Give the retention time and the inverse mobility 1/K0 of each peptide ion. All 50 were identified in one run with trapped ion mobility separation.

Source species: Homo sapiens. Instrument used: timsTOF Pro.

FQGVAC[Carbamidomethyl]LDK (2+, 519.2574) RT 38.3 min; 1/K0 = 0.865
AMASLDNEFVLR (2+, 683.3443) RT 65.7 min; 1/K0 = 0.991
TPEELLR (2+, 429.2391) RT 34.6 min; 1/K0 = 0.831
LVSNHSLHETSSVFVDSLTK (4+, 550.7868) RT 52.1 min; 1/K0 = 0.879
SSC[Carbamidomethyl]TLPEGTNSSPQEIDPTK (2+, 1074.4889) RT 43.9 min; 1/K0 = 1.187
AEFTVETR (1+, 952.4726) RT 31.2 min; 1/K0 = 1.285
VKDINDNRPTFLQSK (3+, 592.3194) RT 34.2 min; 1/K0 = 0.832
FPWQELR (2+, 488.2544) RT 58.5 min; 1/K0 = 0.833
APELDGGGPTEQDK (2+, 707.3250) RT 28.4 min; 1/K0 = 0.971
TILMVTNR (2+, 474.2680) RT 40.2 min; 1/K0 = 0.849
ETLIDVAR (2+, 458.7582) RT 44.0 min; 1/K0 = 0.846
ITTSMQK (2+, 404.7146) RT 14.3 min; 1/K0 = 0.758
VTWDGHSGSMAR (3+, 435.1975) RT 27.1 min; 1/K0 = 0.763
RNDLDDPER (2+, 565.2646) RT 15.6 min; 1/K0 = 0.864
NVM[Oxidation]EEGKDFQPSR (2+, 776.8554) RT 25.0 min; 1/K0 = 1.030
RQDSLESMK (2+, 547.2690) RT 16.7 min; 1/K0 = 0.880
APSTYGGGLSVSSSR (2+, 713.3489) RT 35.1 min; 1/K0 = 0.997
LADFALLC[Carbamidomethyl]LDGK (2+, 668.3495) RT 80.0 min; 1/K0 = 0.969
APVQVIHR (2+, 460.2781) RT 20.7 min; 1/K0 = 0.824
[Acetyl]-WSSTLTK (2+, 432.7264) RT 29.5 min; 1/K0 = 0.791
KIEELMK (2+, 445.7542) RT 23.8 min; 1/K0 = 0.814
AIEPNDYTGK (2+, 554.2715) RT 27.9 min; 1/K0 = 0.891
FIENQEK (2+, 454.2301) RT 21.6 min; 1/K0 = 0.821
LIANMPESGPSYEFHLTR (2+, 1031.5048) RT 63.3 min; 1/K0 = 1.200
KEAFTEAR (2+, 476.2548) RT 7.4 min; 1/K0 = 0.821
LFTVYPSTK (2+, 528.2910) RT 48.1 min; 1/K0 = 0.878
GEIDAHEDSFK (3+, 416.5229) RT 27.6 min; 1/K0 = 0.783
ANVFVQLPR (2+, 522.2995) RT 54.9 min; 1/K0 = 0.875
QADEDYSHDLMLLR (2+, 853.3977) RT 61.1 min; 1/K0 = 1.108
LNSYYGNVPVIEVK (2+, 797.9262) RT 64.3 min; 1/K0 = 1.088
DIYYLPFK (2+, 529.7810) RT 74.3 min; 1/K0 = 0.874
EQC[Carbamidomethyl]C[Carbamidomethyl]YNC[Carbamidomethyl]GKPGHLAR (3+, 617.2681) RT 18.8 min; 1/K0 = 0.864
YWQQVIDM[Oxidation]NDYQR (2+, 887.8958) RT 52.8 min; 1/K0 = 1.082
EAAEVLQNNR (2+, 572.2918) RT 24.1 min; 1/K0 = 0.869
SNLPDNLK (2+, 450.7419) RT 29.7 min; 1/K0 = 0.806
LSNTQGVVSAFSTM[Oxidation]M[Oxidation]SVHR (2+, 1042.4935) RT 46.4 min; 1/K0 = 1.328
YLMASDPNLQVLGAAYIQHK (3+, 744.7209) RT 74.6 min; 1/K0 = 1.007
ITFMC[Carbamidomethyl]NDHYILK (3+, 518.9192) RT 55.8 min; 1/K0 = 0.792
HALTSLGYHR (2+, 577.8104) RT 22.6 min; 1/K0 = 0.953
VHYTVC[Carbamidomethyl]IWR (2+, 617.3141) RT 47.2 min; 1/K0 = 0.928
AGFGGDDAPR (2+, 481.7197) RT 23.1 min; 1/K0 = 0.854
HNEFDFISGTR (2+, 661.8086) RT 49.4 min; 1/K0 = 0.937
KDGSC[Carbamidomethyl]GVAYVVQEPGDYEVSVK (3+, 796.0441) RT 56.2 min; 1/K0 = 0.941
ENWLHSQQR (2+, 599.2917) RT 23.0 min; 1/K0 = 0.918
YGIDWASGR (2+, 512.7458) RT 47.3 min; 1/K0 = 0.834
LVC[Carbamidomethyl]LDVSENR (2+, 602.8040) RT 43.4 min; 1/K0 = 0.926
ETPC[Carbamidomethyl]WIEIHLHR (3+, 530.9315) RT 53.1 min; 1/K0 = 0.788
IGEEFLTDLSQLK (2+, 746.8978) RT 84.9 min; 1/K0 = 1.027
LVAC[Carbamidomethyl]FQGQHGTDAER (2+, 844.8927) RT 30.0 min; 1/K0 = 1.085
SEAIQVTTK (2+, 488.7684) RT 24.4 min; 1/K0 = 0.844